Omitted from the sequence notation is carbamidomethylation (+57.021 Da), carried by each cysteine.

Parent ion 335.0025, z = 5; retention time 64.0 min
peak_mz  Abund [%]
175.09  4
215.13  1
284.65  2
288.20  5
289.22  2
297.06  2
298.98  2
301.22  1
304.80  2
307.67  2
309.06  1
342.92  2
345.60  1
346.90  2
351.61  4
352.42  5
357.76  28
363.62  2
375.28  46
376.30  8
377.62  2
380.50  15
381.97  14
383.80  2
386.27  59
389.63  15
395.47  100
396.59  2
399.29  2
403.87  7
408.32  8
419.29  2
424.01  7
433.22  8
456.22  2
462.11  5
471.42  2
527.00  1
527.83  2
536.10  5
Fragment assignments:
175.09 → y1
288.20 → y2
357.76 → b8+++
375.28 → y3
376.30 → y3 iso1
380.50 → y9+++ or b6-H2O++
395.47 → b9+++
433.22 → b10+++
536.10 → b8++
Best match: [Acetyl]-SFKKFPRHLLSIR (confidence 98%)
Chemical formula: C79H127N23O17
Precursor error: -1.1 ppm
Matched intensity: 57%
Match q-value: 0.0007
Source protein: Ornithine carbamoyltransferase, mitochondrial (arg3, P31317)
Taxon: Schizosaccharomyces pombe
Order not fixed by the main ion series: S1-H8

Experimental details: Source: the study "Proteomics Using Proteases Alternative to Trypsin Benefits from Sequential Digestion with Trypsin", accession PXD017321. The sample was taken from Schizosaccharomyces pombe OY26. Recorded for this sample: strain: oy26; material: whole cell lysate; extract: in-gel digest with AspN. Proteolysis was carried out with Asp-N. The fragmentation method was CID, and the measurements were made on LTQ Orbitrap Elite. MS2 resolution: low (0.5 m/z tolerance).